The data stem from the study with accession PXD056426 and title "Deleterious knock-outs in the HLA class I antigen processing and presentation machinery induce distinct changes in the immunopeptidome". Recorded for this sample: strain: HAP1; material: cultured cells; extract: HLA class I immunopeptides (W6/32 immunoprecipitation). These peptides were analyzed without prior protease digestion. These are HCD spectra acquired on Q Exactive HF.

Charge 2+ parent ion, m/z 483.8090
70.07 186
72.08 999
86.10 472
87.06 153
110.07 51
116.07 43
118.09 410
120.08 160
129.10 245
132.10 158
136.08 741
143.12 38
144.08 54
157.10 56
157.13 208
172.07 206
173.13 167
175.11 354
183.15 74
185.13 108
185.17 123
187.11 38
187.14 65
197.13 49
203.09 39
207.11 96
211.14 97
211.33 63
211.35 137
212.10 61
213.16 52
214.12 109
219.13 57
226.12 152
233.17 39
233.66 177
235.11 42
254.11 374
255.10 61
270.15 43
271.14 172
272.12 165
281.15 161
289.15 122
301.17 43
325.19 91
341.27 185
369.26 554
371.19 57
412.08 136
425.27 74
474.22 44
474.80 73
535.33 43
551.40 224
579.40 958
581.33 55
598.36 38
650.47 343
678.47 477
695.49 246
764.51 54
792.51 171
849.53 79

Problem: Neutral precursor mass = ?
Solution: The neutral mass is 965.603 Da, from (m/z − 1.00728) × 2.

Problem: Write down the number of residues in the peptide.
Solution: It contains 9 residues.

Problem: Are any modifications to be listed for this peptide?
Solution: No, there is none to report.

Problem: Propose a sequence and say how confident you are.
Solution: RLVPLVNGV
Reliability: 0.99

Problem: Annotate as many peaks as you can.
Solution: 70.07 (imm. P), 72.08 (imm. V), 86.10 (imm. L/I), 87.06 (imm. N), 118.09 (y1), 144.08 (internal NG-CO), 157.10 (y2-H2O), 172.07 (internal NG), 175.11 (y2), 183.15 (internal PL-CO), 185.17 (internal LV-CO), 197.13 (internal VP), 211.14 (internal PL), 213.16 (internal LV), 214.12 (internal VN), 233.66 (b4 2+), 271.14 (y3-H2O), 272.12 (y3-NH3), 289.15 (y3), 341.27 (a3), 369.26 (b3), 371.19 (y4-NH3), 425.27 (b8 2+), 474.80 (p-H2O 2+), 551.40 (a5), 579.40 (b5), 581.33 (y6-NH3), 598.36 (y6), 650.47 (a6), 678.47 (b6), 764.51 (a7), 792.51 (b7), 849.53 (b8)